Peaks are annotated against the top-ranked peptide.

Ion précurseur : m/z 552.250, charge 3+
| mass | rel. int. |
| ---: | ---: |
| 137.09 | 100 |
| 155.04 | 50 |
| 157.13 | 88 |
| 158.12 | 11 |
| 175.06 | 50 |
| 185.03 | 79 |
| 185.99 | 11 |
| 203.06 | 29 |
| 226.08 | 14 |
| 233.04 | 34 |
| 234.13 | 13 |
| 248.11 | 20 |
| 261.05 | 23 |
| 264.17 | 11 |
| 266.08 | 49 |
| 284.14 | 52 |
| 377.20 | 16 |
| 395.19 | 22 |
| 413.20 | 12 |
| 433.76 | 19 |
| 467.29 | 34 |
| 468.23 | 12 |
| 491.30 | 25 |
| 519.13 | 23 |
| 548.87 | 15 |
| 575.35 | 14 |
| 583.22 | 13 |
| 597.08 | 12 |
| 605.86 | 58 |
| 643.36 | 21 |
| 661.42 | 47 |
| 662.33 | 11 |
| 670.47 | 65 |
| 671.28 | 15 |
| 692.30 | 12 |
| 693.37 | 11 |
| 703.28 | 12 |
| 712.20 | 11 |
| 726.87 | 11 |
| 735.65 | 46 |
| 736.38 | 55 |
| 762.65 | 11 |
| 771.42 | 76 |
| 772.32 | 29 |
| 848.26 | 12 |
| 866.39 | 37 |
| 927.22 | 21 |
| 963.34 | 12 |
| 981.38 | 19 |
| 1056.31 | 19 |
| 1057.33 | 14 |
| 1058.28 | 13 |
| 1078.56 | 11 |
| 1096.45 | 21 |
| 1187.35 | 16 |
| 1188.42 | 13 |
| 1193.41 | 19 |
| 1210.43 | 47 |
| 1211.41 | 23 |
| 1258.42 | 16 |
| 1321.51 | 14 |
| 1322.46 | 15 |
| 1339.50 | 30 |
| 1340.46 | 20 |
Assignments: 155.04 -> y1 | 284.14 -> y2 | 413.20 -> y3 | 643.36 -> y5 | 866.39 -> y7 | 433.76 -> y7^2 | 981.38 -> y8 | 491.30 -> y8^2 | 1096.45 -> y9 | 548.87 -> y9^2 | 1210.43 -> y10 | 605.86 -> y10^2 | 1339.50 -> y11 | 670.47 -> y11^2 | 735.65 -> y12^2 | 771.42 -> y13^2 | 185.03 -> b2 | 137.09 -> y1-H2O | 266.08 -> y2-H2O | 963.34 -> y8-H2O | 1193.41 -> y10-NH3 | 1321.51 -> y11-H2O | 1322.46 -> y11-NH3 | 726.87 -> y12-H2O^2 | 157.13 -> a2 | 395.19 -> b7^2 or y3-H2O | 1211.41 -> y10 iso1 | 1340.46 -> y11 iso1
Plausible peptides:
#1 IAMENDDGR[Label:13C(6)15N(4)]TEEEK[Label:13C(6)15N(2)] (0.99)
Molecular formula: C52[13C]12H105N13[15N]6O29S
Calculated mass: 1653.7271 Da
Intensity explained: 60%
Cleavages seen: 11 of 13
Protein's organism: Homo sapiens
Neutral mass: 1653.728 Da
Residues whose order the peaks leave open: G8-R9, T10-E11

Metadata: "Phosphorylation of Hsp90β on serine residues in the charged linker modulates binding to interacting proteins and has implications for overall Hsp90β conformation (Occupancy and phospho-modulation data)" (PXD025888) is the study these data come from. The sample was sourced from Homo sapiens. The mass spectrometer used for acquisition was Orbitrap Fusion. Fragment masses are of low resolution, good to about 0.5 m/z.